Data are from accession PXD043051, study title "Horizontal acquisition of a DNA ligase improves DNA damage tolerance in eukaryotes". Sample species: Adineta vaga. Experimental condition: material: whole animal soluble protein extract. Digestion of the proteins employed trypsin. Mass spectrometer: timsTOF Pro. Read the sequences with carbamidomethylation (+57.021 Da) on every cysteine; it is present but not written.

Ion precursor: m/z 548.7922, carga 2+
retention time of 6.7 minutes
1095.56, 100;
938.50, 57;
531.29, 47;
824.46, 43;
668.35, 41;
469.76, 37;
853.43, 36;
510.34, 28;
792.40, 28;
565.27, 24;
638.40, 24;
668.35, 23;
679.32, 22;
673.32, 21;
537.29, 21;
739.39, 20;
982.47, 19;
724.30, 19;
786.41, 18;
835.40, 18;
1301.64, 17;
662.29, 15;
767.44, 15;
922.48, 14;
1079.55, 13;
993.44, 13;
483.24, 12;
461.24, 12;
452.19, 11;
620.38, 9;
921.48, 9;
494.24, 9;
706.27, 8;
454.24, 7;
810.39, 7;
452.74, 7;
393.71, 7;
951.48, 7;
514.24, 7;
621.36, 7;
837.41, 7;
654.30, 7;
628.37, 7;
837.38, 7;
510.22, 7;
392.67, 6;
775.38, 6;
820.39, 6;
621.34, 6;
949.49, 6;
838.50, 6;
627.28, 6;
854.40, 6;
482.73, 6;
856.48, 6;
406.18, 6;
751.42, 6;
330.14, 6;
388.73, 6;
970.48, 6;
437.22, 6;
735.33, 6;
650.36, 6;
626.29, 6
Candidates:
1. SANGEQHLLK | confident, 99%
Modified residues: none
Mass error: +2.3 ppm
Fragment matches:
1095.56, 100 ?;
938.50, 57 y8;
531.29, 47 ?;
824.46, 43 y7;
668.35, 41 ?;
469.76, 37 y8++;
853.43, 36 ?;
510.34, 28 y4;
792.40, 28 ?;
565.27, 24 ?;
638.40, 24 y5;
668.35, 23 ?;
679.32, 22 ?;
673.32, 21 ?;
537.29, 21 ?;
739.39, 20 ?;
982.47, 19 ?;
724.30, 19 b7;
786.41, 18 ?;
835.40, 18 ?;
1301.64, 17 ?;
662.29, 15 ?;
767.44, 15 y6;
922.48, 14 ?;
1079.55, 13 ?;
993.44, 13 ?;
483.24, 12 ?;
461.24, 12 y8-NH3++;
452.19, 11 int. GEQH;
620.38, 9 ?;
921.48, 9 y8-NH3;
494.24, 9 ?;
706.27, 8 ?;
454.24, 7 ?;
810.39, 7 ?;
452.74, 7 ?;
393.71, 7 ?;
951.48, 7 ?;
514.24, 7 ?;
621.36, 7 y5-NH3;
837.41, 7 ?;
654.30, 7 ?;
628.37, 7 ?;
837.38, 7 b8;
510.22, 7 ?;
392.67, 6 ?;
775.38, 6 ?;
820.39, 6 ?;
621.34, 6 ?;
949.49, 6 ?;
838.50, 6 ?;
627.28, 6 ?;
854.40, 6 ?;
482.73, 6 ?;
856.48, 6 ?;
406.18, 6 ?;
751.42, 6 ?;
330.14, 6 b4;
388.73, 6 ?;
970.48, 6 ?;
437.22, 6 ?;
735.33, 6 ?;
650.36, 6 ?;
626.29, 6 ?